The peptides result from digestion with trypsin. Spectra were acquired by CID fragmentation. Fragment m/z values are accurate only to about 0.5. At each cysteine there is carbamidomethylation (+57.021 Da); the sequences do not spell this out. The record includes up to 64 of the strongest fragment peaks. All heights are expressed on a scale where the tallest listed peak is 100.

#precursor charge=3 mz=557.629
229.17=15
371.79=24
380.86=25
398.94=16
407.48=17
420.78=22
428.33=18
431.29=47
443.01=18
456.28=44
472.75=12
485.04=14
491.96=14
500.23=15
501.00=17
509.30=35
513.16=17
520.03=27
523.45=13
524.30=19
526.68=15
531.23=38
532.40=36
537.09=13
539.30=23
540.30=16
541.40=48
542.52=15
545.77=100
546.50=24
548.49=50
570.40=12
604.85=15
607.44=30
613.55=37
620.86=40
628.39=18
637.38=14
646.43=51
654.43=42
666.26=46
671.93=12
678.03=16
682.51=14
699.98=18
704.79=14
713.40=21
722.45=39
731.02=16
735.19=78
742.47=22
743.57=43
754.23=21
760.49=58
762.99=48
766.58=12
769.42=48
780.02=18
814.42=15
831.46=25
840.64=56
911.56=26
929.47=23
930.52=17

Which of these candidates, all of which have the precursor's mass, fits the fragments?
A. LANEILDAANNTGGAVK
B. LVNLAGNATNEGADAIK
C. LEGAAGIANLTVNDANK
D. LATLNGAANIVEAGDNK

Choice A (LANEILDAANNTGGAVK).

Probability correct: 0.99
Ion assignments: 760.49 y8, 840.64 b8, 646.43 y7, 762.99 b16(2+), 541.40 b5, 769.42 b7, 431.29 y5, 456.28 b9(2+), 654.43 b6, 620.86 b12(2+), 532.40 y6, 509.30 y11(2+), 911.56 b9, 831.46 y9, 380.86 y8(2+), 420.78 b8(2+), 713.40 b15(2+), 524.30 b5-NH3, 428.33 b4, 628.39 y7-H2O, 678.03 b14(2+) or y14-H2O(2+), 542.52 b5 M+1, 637.38 b6-NH3, 570.40 b11(2+)